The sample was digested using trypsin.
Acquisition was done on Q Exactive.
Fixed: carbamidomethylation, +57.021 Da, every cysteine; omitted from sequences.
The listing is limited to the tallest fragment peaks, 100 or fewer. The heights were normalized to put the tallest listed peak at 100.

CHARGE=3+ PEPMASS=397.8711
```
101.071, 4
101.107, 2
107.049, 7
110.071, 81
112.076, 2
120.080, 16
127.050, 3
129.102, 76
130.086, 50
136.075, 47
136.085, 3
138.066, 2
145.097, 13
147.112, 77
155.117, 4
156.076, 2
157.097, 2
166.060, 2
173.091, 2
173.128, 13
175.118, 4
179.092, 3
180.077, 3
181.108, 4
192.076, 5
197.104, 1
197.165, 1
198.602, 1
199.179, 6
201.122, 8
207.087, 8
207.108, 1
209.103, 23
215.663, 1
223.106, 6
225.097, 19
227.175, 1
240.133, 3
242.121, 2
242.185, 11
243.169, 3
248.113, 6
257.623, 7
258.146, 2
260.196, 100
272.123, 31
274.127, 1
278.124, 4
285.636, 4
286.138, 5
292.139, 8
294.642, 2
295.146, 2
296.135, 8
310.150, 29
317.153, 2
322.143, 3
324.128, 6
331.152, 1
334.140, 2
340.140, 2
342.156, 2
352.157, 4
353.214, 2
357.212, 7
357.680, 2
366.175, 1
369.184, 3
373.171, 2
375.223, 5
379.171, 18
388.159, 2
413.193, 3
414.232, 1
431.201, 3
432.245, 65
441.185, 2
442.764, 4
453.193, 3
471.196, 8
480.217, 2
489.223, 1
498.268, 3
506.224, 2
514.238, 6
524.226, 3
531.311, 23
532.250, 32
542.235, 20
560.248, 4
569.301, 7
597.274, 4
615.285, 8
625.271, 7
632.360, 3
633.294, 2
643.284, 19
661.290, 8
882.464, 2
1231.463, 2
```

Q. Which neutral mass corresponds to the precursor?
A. The expression (m/z − 1.00728) × 3 evaluates to 1190.591 Da.

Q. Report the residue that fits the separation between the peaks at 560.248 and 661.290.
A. The observed gap, 101.042, agrees with the residue mass of threonine (T), 101.048.

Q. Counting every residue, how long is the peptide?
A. It has 11 residues.

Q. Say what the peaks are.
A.
ion	m/z
y1 +K	147.112
y2 +L	260.196
y3 +D	375.223
y4 +G	432.245
y5 +V	531.311
y6 +T	632.360
y8 +SY	882.464
b2 +TA	173.091
b3 +H	310.150
b5 +SY	560.248
b6 +T	661.290
b6^2+	331.152
y1-H2O	129.102
y1-NH3	130.086
y2-H2O	242.185
y2-NH3	243.169
y3-H2O	357.212
y4-H2O	414.232
b3-H2O	292.139
b4-H2O	379.171
b5-H2O	542.235
b6-H2O	643.284
b6-H2O^2+	322.143
b10-H2O^2+	514.238
a2	145.097
a5	532.250
a6	633.294
VG internal	157.097
TV-CO internal	173.128
AH-CO internal	181.108
HS-CO internal	197.104
TV internal	201.122
HS-H2O internal	207.087
AH internal	209.103
HS internal	225.097
TVG-H2O internal	240.133
TVG internal	258.146
VGD internal	272.123
AHS-H2O internal	278.124
GDL internal	286.138
AHS internal	296.135
TVGD internal	373.171
HSY internal	388.159
imm K	101.107
imm H	110.071
imm Y	136.075

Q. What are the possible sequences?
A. TAHSYTVGDLK, firm, 99%

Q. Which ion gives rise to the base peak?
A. The peak at m/z 260.196 is the ion y2, which here means the last 2 residues (LK), charge 1+.